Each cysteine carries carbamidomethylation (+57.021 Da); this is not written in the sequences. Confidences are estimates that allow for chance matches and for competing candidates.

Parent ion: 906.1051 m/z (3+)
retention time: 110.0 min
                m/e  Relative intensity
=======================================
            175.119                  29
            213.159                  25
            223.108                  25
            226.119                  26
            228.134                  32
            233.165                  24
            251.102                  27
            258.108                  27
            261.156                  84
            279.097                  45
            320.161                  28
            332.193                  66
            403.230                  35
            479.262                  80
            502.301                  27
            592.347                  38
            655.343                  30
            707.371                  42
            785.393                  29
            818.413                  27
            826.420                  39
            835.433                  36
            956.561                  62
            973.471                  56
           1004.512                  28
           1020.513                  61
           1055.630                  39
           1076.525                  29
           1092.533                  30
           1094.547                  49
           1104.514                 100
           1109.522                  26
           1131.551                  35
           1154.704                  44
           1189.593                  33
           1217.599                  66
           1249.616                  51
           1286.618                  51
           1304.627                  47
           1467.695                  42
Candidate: YDIPREQAMLSYTQNAQDLFANK [very strong]
Elemental formula: C119H182N32O39S | Explained intensity: 60% | Bonds covered: 13 of 22 | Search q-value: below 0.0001 | Protein: BNR/Asp-box repeat domain protein (SPO2210, Q5LRB9) | Position in protein: 297-319 | Residues whose order the peaks leave open: Y1-D2, I3-A8, T13-Q14, N15-A16, N22-K23
Marked peaks: 251.102 a2; 258.108 internal EQ; 261.156 y2; 279.097 b2; 332.193 y3; 479.262 y4; 592.347 y5; 707.371 y6; 818.413 y7-NH3; 835.433 y7; 973.471 b8; 1020.513 y9; 1076.525 a9; 1104.514 b9; 1131.551 y10-NH3; 1217.599 b10; 1249.616 y11; 1286.618 b11-H2O; 1304.627 b11; 1467.695 b12

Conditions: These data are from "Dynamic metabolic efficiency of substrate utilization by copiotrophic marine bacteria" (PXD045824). Species in the dataset: Alteromonas macleodii and Ruegeria pomeroyi DSS-3. Conditions of this sample: strain: DSS-3; material: cells; medium: glucose + acetate. The proteins had been digested by trypsin. Analysis was carried out on Orbitrap Fusion.